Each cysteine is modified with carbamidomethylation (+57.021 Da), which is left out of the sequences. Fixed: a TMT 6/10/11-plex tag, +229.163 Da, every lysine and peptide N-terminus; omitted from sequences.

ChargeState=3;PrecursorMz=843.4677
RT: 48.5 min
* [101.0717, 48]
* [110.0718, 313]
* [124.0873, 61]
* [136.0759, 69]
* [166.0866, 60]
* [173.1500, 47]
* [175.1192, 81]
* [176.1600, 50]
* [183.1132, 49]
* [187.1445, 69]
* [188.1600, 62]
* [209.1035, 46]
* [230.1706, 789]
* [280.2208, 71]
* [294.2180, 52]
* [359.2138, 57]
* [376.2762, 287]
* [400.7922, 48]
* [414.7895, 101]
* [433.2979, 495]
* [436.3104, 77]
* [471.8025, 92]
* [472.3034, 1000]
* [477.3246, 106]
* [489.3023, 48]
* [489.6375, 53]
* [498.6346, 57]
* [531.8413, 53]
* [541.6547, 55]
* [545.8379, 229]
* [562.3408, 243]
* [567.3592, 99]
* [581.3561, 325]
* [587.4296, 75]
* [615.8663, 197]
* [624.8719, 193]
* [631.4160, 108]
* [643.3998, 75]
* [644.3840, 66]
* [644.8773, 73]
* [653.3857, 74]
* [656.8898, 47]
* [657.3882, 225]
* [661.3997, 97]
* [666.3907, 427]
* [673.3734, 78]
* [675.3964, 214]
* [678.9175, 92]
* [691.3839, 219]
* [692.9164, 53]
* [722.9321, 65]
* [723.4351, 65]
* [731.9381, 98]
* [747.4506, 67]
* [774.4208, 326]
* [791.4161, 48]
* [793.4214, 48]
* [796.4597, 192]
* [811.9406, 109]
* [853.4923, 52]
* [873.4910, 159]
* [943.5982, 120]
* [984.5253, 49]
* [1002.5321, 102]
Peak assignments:
- 101.07: immonium Q
- 230.17: cleaved tag
- 294.22: b1(2+)
- 376.28: y1
- 414.79: b3(2+)
- 433.30: y2
- 472.30: b4(2+)
- 545.84: b5(2+)
- 562.34: y3
- 581.36: b6(2+)
- 587.43: b1
- 615.87: b7-H2O(2+)
- 624.87: b7(2+)
- 666.39: b8-H2O(2+)
- 673.37: y4-H2O
- 675.40: b8(2+)
- 691.38: y4
- 722.93: b9-H2O(2+)
- 723.44: b9-H2O(2+) M+1
- 731.94: b9(2+)
- 774.42: y5-CH4SO
- 796.46: b10(2+)
- 873.49: y6-CH4SO
- 943.60: b4
- 1002.53: y7-CH4SO
Top candidate: KLQDFASTIEVM(ox)EEGK [99%]
Mods: oxidation on M12 | Chemical formula: C103[13C]12H189N22[15N]3O35S | Calculated mass: 2527.3812 Da | Explained intensity: 67% | Bond coverage: 13 of 15 | Order not fixed by the main ion series: L2-Q3, V11-M12

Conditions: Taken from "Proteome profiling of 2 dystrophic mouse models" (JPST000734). Taxon: Mus musculus. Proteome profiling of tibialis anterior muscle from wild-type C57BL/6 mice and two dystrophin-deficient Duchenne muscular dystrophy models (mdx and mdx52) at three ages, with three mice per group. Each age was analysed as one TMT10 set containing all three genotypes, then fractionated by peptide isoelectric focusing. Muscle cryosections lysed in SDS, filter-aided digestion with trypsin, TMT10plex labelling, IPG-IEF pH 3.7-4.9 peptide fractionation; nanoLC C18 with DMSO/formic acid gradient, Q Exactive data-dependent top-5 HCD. Sample conditions: strain: C57BL/6 background; material: tibialis anterior muscle; health: mixed: healthy and Duchenne muscular dystrophy models; multiplexed genotypes: wild type, mdx, mdx52 (3 mice each); fraction: IEF fraction 48. Cleaved with trypsin. Acquisition: HCD on Q Exactive.